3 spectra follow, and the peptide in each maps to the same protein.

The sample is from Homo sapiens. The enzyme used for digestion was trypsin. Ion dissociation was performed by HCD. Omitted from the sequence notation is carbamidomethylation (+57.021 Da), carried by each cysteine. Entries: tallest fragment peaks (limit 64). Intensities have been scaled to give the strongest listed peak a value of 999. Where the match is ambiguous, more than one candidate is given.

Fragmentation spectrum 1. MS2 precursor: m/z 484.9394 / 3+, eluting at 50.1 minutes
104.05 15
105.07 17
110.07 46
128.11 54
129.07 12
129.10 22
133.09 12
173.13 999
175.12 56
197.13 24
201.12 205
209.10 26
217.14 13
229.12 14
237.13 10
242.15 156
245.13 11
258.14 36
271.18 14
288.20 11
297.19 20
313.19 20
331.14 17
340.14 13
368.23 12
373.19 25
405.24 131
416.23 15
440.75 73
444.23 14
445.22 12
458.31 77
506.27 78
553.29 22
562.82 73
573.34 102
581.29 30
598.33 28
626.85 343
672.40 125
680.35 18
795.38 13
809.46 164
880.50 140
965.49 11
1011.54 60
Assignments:
104.05	immonium M
110.07	immonium H
129.07	int GA
173.13	a2
175.12	y1
201.12	b2
209.10	int AH
217.14	int LM-CO
237.13	int HV
242.15	int IGA
245.13	int LM
258.14	b3
271.18	y2-NH3
288.20	y2
340.14	int MAH
373.19	int GALM
405.24	y7(2+)
440.75	y8(2+)
458.31	y4
506.27	y9(2+)
562.82	y10(2+)
573.34	y5
598.33	y11(2+)
626.85	y12(2+)
672.40	y6
809.46	y7
880.50	y8
1011.54	y9
Sequence: SIGALMAHVDAVIR (confident, 99%)

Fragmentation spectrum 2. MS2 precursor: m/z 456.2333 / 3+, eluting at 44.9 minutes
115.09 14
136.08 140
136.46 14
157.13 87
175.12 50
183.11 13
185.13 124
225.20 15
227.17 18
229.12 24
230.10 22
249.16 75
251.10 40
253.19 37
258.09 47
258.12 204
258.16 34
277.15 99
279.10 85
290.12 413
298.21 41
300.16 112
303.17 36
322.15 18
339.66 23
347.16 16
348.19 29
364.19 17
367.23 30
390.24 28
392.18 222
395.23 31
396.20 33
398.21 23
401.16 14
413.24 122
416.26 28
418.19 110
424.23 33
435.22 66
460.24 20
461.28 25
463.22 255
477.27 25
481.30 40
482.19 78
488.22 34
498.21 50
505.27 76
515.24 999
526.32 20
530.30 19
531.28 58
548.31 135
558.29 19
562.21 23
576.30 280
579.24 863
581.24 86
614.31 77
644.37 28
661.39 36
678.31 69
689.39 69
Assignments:
136.08	immonium Y
157.13	a2
175.12	y1
185.13	b2
229.12	int LD
230.10	int PC-CO
249.16	int YI-CO
251.10	int DY-CO
258.09	int PC
258.12	y4-CH4SO(2+)
258.16	y2-CH4SO
277.15	int YI
279.10	int DY
290.12	y4(2+)
298.21	b3
300.16	int ALD
322.15	y2
339.66	y5(2+)
392.18	int LDY
395.23	b4-H2O
396.20	y6(2+)
413.24	b4
418.19	y3-CH4SO
463.22	int ALDY
482.19	y3
505.27	int LDYI
515.24	y4-CH4SO
548.31	a5
558.29	b5-H2O
562.21	y4-NH3
576.30	b5
579.24	y4
614.31	y5-CH4SO
661.39	a6
678.31	y5
689.39	b6
Sequence: LALDYIVPCM(+15.99)R (confident, 99%)

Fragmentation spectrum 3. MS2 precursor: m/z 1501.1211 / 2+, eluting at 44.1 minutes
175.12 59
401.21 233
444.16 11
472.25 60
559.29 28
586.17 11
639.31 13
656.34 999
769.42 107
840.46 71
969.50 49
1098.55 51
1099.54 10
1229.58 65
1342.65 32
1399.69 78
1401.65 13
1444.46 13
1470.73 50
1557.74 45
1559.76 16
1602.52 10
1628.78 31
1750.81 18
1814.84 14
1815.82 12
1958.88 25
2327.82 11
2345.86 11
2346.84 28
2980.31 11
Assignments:
175.12	y1
401.21	y3
444.16	b5-H2O
472.25	y4
559.29	y5
639.31	y6-NH3
656.34	y6
769.42	y7
840.46	y8
969.50	y9
1098.55	y10
1229.58	y11
1342.65	y12
1399.69	y13
1444.46	b15
1470.73	y14
1557.74	y15
1602.52	b17
1628.78	y16
1814.84	y18
1958.88	y20
2345.86	b24
Sequence: EGGMSCSCSSGSGEASAGLMEEALPSAPER (confident, 99%)

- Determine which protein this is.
  Prolyl hydroxylase EGLN2 (EGLN2, Q96KS0).

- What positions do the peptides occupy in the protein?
  EGGMSCSCSSGSGEASAGLMEEALPSAPER (147-176), LALDYIVPCMR (177-187), SIGALMAHVDAVIR (252-265).

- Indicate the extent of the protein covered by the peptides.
  55 of 407 residues (14%).